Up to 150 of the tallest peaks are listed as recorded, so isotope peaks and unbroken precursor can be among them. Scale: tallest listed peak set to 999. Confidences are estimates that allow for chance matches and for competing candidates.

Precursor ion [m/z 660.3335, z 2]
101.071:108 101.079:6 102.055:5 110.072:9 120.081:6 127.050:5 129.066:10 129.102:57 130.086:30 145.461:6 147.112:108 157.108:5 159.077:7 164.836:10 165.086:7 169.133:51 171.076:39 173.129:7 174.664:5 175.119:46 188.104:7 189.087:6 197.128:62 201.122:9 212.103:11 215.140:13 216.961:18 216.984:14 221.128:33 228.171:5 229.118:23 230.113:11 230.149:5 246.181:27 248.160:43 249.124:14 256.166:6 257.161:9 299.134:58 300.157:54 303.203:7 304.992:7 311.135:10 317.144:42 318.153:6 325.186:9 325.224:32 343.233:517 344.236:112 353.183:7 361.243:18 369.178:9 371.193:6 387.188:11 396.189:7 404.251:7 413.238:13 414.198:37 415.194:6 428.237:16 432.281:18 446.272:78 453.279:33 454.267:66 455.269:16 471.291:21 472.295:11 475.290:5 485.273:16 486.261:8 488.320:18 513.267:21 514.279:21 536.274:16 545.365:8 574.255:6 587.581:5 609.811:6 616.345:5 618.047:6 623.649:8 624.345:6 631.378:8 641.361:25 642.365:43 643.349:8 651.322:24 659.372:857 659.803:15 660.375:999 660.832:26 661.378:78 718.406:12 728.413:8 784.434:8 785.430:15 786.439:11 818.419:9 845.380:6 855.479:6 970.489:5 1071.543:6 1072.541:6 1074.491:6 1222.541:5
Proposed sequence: TFTDHSGVATGVK (very high)
Formula: C57H90N16O20
Calculated monoisotopic mass: 1318.6517 Da
Share of listed intensity explained: 10%
Cleavages seen: 11 of 12
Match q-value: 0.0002
Precursor neutral mass: 1318.652 Da
Order not fixed by the main ion series: G7-V8
Peak labels:
* 147.112 = y1+
* 129.102 = y1-H2O+
* 221.128 = a2+
* 130.086 = y1-NH3+
* 246.181 = y2+
* 651.322 = precursor-H2O++
* 428.237 = y9++
* 536.274 = y11++
* 249.124 = b2+
* 718.406 = y8+
* 110.072 = immonium H
* 631.378 = y7+
* 303.203 = y3+
* 404.251 = y4+
* 120.081 = immonium F
* 609.811 = y12++
* 1071.543 = y11+
* 1074.491 = b11+
* 845.380 = b8+
* 1072.541 = y11+ isotope
* 855.479 = y9+
* 970.489 = y10+
* 475.290 = y5+
* 228.171 = y2-H2O+

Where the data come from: Enzyme: trypsin. The fragmentation method was HCD, and the measurements were made on Q Exactive HF-X.